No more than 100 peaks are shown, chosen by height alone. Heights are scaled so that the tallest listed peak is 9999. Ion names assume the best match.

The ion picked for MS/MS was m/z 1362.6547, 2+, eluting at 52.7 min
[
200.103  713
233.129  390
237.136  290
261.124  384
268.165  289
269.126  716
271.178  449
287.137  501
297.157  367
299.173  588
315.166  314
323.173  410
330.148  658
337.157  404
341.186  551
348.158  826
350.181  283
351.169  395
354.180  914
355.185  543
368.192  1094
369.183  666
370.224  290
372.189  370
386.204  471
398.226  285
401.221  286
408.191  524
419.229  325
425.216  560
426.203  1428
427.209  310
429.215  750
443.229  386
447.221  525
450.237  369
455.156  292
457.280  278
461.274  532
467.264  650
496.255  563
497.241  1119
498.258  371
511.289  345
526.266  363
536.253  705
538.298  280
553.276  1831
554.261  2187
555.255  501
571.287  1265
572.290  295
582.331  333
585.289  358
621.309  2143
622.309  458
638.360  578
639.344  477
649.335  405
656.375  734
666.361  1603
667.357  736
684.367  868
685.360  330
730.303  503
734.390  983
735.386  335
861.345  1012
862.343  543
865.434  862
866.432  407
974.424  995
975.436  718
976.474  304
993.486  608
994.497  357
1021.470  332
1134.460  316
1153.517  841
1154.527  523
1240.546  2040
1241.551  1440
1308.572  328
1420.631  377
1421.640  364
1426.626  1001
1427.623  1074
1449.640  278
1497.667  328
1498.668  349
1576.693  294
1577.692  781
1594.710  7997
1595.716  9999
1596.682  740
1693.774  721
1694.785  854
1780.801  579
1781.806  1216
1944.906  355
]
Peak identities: 461.274: y5; 621.309: y6; 734.390: y7; 865.434: y8; 993.486: y9; 1153.517: y10; 1240.546: y11; 1426.626: y12; 1497.667: y13; 1594.710: y14; 1693.774: y15; 1780.801: y16; 200.103: b2; 287.137: b3; 386.204: b4; 443.229: b5; 571.287: b7; 684.367: b8; 976.474: y9-NH3; 1576.693: y14-H2O; 1577.692: y14-NH3; 269.126: b3-H2O; 368.192: b4-H2O; 369.183: b4-NH3; 425.216: b5-H2O; 426.203: b5-NH3; 496.255: b6-H2O; 497.241: b6-NH3; 553.276: b7-H2O; 554.261: b7-NH3; 666.361: b8-H2O; 656.375: a8; 233.129: PY-CO internal; 261.124: PY internal; 268.165: GIP internal; 299.173: GAGI internal; 315.166: ASVG internal; 330.148: PYS-H2O internal; 348.158: PYS internal; 447.221: PYSV internal; 730.303: PAWSC[+57.0215]Q internal; 427.209: b5-NH3+i; 572.290: b7+i; 622.309: y6+i; 866.432: y8+i; 994.497: y9+i; 1154.527: y10+i; 1241.551: y11+i; 1427.623: y12+i; 1498.668: y13+i; 1595.716: y14+i; 1694.785: y15+i; 1781.806: y16+i
Sequence: QASVGAGIPYSVPAWSC[+57.0215]QMIC[+57.0215]GSGLK, secure, 99%
Mods: carbamidomethylation on C17 and carbamidomethylation on C21
Elemental formula: C118H186N32O36S3
Share of listed intensity explained: 73%
Backbone bonds with an ion: 18 of 25
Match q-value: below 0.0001

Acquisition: Origin (species): Mus musculus. Experimental condition: material: liver; extract: carbamyl-lysine peptide immunoenrichment. The enzyme used for digestion was trypsin. Recorded with HCD fragmentation (instrument: Orbitrap Fusion Lumos).